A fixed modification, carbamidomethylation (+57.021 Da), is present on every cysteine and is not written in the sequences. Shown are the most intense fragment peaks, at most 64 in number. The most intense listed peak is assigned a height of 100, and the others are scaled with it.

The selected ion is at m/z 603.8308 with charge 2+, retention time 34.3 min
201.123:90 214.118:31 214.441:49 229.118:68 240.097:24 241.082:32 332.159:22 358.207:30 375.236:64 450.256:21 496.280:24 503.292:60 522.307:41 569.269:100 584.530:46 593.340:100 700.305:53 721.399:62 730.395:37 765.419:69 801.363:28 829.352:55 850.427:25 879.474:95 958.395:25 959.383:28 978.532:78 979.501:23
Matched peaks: a2+ at 201.123, int VN at 214.118, b2+ at 229.118, y2-NH3+ at 358.207, y2+ at 375.236, y3+ at 503.292, y5+ at 765.419, y6+ at 879.474, y7+ at 978.532
Proposed sequence: EVVNYVQK[Lactyl]R [strong, 90%]
Chemical formula: C53H87N15O17
Monoisotopic mass: 1205.6404 Da
Precursor error: +5.5 ppm
Bond coverage: 5 of 8
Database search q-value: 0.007
Protein's organism: Homo sapiens

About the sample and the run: Taxonomy: Homo sapiens. Conditions of this sample: strain: HepG2; material: cells; health: hepatoblastoma; genotype: SIRT1 knockout; extract: lysine lactylation peptide enrichment (pan anti-Kla). Enzymatic digestion was performed using trypsin. The instrument was Q Exactive HF, and the fragmentation method was HCD.